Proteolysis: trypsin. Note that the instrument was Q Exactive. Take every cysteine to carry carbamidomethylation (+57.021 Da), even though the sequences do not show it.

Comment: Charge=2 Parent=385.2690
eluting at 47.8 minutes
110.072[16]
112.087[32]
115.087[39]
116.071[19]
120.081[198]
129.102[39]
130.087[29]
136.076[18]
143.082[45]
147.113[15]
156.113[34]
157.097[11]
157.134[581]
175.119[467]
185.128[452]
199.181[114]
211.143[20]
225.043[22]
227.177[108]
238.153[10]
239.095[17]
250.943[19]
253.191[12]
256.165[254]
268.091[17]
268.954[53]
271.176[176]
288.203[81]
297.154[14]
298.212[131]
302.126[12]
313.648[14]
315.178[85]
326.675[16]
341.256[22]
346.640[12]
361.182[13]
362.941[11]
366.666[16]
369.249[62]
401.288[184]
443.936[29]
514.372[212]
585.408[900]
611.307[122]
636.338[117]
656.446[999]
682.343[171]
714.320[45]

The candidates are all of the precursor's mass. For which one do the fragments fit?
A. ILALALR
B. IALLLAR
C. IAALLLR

The peptide is IAALLLR (C). Matched b and y ions: 5 for A, 5 for B and 9 for C.

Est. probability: 0.98
Ion assignments: imm. R-NH3 at 112.087, int. AA-CO at 115.087, int. AA at 143.082, a2 at 157.134, y1 at 175.119, b2 at 185.128, int. LL-CO at 199.181, int. LL at 227.177, b3-H2O at 238.153, b3 at 256.165, y2-NH3 at 271.176, y2 at 288.203, int. ALL at 298.212, a4 at 341.256, b4 at 369.249, y3 at 401.288, y4 at 514.372, y5 at 585.408, y6 at 656.446